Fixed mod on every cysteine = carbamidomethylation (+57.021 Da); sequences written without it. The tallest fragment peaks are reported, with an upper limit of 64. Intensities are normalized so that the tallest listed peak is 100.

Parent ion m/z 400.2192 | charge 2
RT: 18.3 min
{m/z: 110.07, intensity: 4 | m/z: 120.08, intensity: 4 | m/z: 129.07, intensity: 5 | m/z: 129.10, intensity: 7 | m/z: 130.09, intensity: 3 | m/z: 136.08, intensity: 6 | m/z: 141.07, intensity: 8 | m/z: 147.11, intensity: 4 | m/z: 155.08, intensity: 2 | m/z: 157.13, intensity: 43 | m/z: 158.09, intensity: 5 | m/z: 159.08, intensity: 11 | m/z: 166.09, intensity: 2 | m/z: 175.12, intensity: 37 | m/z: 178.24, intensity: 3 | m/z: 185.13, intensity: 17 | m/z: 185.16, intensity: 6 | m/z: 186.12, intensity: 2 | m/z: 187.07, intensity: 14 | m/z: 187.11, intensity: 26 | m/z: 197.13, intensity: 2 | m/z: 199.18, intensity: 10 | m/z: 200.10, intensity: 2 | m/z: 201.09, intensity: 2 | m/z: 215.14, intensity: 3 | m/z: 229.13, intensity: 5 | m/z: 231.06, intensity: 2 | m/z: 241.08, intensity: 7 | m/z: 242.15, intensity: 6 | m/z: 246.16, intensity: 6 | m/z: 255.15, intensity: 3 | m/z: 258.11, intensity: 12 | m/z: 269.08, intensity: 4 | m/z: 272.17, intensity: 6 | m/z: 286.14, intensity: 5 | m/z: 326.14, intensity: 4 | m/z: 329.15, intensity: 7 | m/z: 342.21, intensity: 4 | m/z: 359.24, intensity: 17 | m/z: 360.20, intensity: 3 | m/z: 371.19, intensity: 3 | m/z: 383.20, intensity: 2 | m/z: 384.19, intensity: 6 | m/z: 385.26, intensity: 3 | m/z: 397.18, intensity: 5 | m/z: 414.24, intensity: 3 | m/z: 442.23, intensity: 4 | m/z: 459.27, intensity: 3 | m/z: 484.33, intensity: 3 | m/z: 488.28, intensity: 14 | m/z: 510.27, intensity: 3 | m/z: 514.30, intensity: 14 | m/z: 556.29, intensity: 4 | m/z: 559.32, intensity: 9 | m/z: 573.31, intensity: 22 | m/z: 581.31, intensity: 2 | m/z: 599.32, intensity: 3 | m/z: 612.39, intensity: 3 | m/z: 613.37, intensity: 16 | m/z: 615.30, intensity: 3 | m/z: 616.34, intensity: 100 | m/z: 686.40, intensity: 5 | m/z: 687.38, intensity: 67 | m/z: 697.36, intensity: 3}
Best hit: GEVLPER
Probability: 80%
Observed mass: 798.424 Da
Marked peaks:
* 175.12 = y1
* 514.30 = y4
* 613.37 = y5
* 187.07 = b2
* 286.14 = b3
* 158.09 = y1-NH3
* 383.20 = y3-H2O
* 384.19 = y3-NH3
* 159.08 = a2
Likely co-fragmented peptide: LAGAEIAR/2 at m/z 400.74, with b2 185.13, b3 242.15, y2 246.16, y3 359.24, b5 442.23, y4 488.28, y5 559.32, y6 616.34, y7 687.38

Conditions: The sample was prepared from Moorella thermoacetica ATCC 39073. Sample conditions: strain: ATCC 39073. Proteolysis was carried out with trypsin. Instrument and fragmentation method: Orbitrap Fusion Lumos, HCD.